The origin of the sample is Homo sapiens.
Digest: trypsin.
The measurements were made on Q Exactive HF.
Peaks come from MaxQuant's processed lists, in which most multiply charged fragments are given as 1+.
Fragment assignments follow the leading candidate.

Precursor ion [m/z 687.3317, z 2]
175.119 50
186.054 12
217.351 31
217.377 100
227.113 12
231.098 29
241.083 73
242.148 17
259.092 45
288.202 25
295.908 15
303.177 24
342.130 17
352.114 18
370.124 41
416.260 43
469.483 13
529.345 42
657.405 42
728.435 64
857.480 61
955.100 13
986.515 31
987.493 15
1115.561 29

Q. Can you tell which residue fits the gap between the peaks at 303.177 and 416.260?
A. The spacing of 113.083 matches leucine or isoleucine (L/I), whose residue mass is 113.084.

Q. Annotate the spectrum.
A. [(241.083, "b_2-H2O"), (728.435, "y_6"), (857.480, "y_7"), (175.119, "y_1"), (259.092, "b_2"), (416.260, "y_3"), (657.405, "y_5"), (529.345, "y_4"), (370.124, "b_3-H2O"), (986.515, "y_8"), (231.098, "a_2"), (1115.561, "y_9"), (303.177, "y_2"), (242.148, "internal QI")]

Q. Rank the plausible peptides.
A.
- EEEEEAQIIQR (prob. 0.99)

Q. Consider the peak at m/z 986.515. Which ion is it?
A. Ion: y_8. m/z: 986.515. Corresponds to the last 8 residues (EEAQIIQR), charge 1+.